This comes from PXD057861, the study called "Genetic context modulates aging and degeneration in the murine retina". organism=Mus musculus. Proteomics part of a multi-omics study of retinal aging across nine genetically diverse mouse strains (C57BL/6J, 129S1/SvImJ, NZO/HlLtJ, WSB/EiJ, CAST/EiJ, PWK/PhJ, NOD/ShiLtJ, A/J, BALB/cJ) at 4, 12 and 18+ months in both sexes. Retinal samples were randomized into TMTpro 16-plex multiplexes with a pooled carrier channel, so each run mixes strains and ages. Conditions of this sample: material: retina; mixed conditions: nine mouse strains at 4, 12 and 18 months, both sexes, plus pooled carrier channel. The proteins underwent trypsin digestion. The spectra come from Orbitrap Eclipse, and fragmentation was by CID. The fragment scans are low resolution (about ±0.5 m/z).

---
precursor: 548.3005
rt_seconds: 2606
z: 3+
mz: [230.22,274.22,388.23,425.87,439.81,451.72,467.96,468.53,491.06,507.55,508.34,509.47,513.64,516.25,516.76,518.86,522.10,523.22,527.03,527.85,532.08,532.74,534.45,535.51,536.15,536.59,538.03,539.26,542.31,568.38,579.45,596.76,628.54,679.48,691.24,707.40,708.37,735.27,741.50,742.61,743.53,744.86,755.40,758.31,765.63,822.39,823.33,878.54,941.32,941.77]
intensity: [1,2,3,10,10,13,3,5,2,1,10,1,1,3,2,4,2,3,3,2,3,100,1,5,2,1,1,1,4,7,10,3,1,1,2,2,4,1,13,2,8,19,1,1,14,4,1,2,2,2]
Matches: {"(+304.21)-YC(+57.02)LHGEAGK(+304.21)": "99%"}
Modified residues: a TMTpro tag on the N-terminus, carbamidomethylation on C2 and a TMTpro tag on K9
Formula: C60[13C]14H117N15[15N]4O20S
Precursor mass error: +0.2 ppm
Intensity explained: 61%
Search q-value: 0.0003
Species: Mus musculus
Precursor neutral mass: 1641.880 Da
Ion assignments:
ion	m/z
y3	579.45
y4	708.37
y5	765.63
y6(2+)	451.72
b3	741.50
b4(2+)	439.81
b6(2+)	532.74
b7(2+)	568.38
b8(2+)	596.76
y2 or y7(2+)	508.34
b3+i	742.61